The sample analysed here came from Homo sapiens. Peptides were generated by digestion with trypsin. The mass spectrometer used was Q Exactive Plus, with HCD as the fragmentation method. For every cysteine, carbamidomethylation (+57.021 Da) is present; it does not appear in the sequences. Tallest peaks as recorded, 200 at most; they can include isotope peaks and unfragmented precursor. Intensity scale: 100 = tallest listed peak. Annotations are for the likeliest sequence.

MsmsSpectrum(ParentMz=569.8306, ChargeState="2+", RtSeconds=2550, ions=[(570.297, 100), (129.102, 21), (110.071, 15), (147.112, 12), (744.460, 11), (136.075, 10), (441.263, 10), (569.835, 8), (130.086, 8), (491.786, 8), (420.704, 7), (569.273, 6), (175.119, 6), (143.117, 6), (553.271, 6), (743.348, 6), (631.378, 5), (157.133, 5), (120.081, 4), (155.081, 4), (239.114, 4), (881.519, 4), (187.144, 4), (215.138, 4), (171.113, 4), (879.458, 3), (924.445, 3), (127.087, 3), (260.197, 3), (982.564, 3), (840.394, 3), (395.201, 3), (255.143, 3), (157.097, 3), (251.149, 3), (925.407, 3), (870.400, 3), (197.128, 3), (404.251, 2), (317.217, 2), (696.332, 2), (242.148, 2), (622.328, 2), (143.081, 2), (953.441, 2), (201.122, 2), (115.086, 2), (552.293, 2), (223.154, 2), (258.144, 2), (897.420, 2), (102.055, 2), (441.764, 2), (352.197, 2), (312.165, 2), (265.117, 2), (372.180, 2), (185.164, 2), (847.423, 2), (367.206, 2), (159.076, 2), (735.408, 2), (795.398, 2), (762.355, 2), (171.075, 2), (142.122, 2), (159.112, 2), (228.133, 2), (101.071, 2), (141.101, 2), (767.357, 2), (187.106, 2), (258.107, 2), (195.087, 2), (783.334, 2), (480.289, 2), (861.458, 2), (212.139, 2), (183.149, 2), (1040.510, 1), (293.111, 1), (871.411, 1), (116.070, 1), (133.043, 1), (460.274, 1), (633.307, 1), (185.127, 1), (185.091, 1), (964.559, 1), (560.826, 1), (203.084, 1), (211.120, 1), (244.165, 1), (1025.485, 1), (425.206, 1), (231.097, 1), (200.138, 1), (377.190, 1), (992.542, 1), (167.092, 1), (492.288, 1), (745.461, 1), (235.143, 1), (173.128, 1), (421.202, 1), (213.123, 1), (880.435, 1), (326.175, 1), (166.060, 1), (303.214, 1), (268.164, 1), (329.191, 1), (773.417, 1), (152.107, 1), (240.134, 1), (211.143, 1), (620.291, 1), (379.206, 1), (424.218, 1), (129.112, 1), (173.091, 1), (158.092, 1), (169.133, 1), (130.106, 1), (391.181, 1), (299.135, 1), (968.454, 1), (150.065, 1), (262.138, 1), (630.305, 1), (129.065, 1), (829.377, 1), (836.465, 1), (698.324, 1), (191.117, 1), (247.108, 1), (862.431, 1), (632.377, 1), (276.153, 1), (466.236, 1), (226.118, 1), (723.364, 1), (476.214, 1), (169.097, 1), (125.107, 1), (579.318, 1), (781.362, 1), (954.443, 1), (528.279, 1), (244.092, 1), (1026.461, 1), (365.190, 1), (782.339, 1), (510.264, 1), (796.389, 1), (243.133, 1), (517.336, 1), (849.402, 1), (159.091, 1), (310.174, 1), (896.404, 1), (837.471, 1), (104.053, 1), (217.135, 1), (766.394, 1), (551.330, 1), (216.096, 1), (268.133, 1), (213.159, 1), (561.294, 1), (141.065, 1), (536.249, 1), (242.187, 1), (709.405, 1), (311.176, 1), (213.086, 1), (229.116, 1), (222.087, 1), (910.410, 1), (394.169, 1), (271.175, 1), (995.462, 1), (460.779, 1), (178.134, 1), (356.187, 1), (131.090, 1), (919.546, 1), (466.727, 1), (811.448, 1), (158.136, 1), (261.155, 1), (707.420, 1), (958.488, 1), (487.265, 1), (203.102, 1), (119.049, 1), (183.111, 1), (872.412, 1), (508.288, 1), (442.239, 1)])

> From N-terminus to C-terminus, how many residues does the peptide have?
The peptide is 11 residues long.

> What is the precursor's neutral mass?
1137.647 Da, obtained as 2 × (m/z − 1.00728).

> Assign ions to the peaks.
[(147.112, "y1"), (260.197, "y2"), (317.217, "y3"), (404.251, "y4"), (517.336, "y5"), (631.378, "y6"), (744.460, "y7"), (881.519, "y8"), (441.263, "y8++"), (982.564, "y9"), (491.786, "y9++"), (157.097, "b2"), (258.144, "b3"), (395.201, "b4"), (508.288, "b5"), (622.328, "b6"), (735.408, "b7"), (879.458, "b9"), (992.542, "b10"), (130.086, "y1-NH3"), (242.187, "y2-H2O"), (964.559, "y9-H2O"), (240.134, "b3-H2O"), (377.190, "b4-H2O"), (861.458, "b9-H2O"), (129.102, "a2"), (367.206, "a4"), (480.289, "a5"), (707.420, "a7"), (560.826, "precursor-H2O++"), (569.835, "precursor++"), (143.117, "internal-GL-CO"), (171.113, "internal-GL"), (173.128, "internal-VT-CO"), (183.111, "internal-VT-H2O"), (200.138, "internal-LN-CO"), (201.122, "internal-VT"), (211.120, "internal-TH-CO"), (223.154, "internal-HL-CO"), (228.133, "internal-LN"), (239.114, "internal-TH"), (251.149, "internal-HL"), (352.197, "internal-THL"), (365.190, "internal-HLN"), (110.071, "Imm-H"), (130.106, "a2 13C"), (131.090, "y1-NH3 13C"), (441.764, "y8++ 13C"), (492.288, "y9++ 13C"), (632.377, "y6 13C"), (745.461, "y7 13C")]

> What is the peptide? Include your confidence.
GVTHLNISGLK
Estimated confidence: secure, 99%
Apparently also in the isolation window: LTYEIEDEK/2 at m/z 570.27, with b2 215.138, y2 276.153, y3 391.181, y5 633.307, y7 925.407, y8 1026.461